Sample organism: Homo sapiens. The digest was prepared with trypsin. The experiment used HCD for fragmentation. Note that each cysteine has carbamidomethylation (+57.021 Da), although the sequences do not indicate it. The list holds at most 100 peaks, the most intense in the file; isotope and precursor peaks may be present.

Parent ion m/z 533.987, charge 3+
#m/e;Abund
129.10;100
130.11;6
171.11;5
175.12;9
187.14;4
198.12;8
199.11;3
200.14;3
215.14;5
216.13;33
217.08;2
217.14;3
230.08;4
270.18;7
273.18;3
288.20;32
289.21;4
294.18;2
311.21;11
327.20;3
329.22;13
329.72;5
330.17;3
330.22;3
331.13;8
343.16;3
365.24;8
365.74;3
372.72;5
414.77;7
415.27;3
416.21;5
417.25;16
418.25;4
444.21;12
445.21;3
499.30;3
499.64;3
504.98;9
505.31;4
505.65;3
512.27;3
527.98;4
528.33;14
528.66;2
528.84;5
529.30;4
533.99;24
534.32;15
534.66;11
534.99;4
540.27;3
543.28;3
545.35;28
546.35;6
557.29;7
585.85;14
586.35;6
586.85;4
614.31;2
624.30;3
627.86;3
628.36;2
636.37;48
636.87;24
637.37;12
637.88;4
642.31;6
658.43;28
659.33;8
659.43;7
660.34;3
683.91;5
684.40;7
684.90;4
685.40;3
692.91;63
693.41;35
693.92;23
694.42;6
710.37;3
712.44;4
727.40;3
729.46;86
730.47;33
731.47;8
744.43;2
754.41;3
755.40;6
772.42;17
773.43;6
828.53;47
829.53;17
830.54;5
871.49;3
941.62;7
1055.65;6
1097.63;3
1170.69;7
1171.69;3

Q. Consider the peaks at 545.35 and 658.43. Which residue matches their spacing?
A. Difference 113.08, in line with leucine or isoleucine (L/I) (residue mass 113.08).

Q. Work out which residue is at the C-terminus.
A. Arginine (R)

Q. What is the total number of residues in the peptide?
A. Peptide length = 14 residues.

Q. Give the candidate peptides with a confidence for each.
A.
1. SKLTDNLVALKEIR [very high]

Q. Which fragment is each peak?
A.
- y1, 175.12
- y2, 288.20
- y3, 417.25
- y4, 545.35
- y4^2+, 273.18
- y5, 658.43
- y6, 729.46
- y6^2+, 365.24
- y7, 828.53
- y7^2+, 414.77
- y8, 941.62
- y9, 1055.65
- y9^2+, 528.33
- y10, 1170.69
- y10^2+, 585.85
- y11^2+, 636.37
- y12^2+, 692.91
- y13^3+, 504.98
- b2, 216.13
- b3, 329.22
- b6, 659.33
- b6^2+, 330.17
- b7, 772.42
- b8, 871.49
- y6-NH3, 712.44
- y11-NH3^2+, 627.86
- y12-H2O^2+, 683.91
- y12-NH3^2+, 684.40
- b2-H2O, 198.12
- b2-NH3, 199.11
- b3-H2O, 311.21
- b6-NH3, 642.31
- b7-H2O, 754.41
- b7-NH3, 755.40
- a7, 744.43
- parent-H2O^3+, 527.98
- parent^3+, 533.99
- internal-VA, 171.11
- internal-LT-CO, 187.14
- internal-LT, 215.14
- internal-TD, 217.08
- internal-DN, 230.08
- internal-NLV, 327.20
- internal-TDN, 331.13
- internal-DNL, 343.16
- internal-LTDN, 444.21
- b2 isotope, 217.14
- y2 isotope, 289.21
- b3 isotope, 330.22
- y6^2+ isotope, 365.74
- y7^2+ isotope, 415.27
- y3 isotope, 418.25
- internal-LTDN isotope, 445.21
- y13^3+ isotope, 505.31
- y13^3+ 2nd isotope, 505.65
- y9^2+ isotope, 528.84
- parent^3+ isotope, 534.32
- parent^3+ 2nd isotope, 534.66
- parent^3+ 3rd isotope, 534.99
- y4 isotope, 546.35
- y10^2+ isotope, 586.35
- y10^2+ 2nd isotope, 586.85
- y11-NH3^2+ isotope, 628.36
- y11^2+ isotope, 636.87
- y11^2+ 2nd isotope, 637.37
- y11^2+ 3rd isotope, 637.88
- y5 isotope, 659.43
- b6 isotope, 660.34
- y12-NH3^2+ isotope, 684.90
- y12-NH3^2+ 2nd isotope, 685.40
- y12^2+ isotope, 693.41
- y12^2+ 2nd isotope, 693.92
- y12^2+ 3rd isotope, 694.42
- y6 isotope, 730.47
- y6 2nd isotope, 731.47
- b7 isotope, 773.43
- y7 isotope, 829.53
- y7 2nd isotope, 830.54
- y10 isotope, 1171.69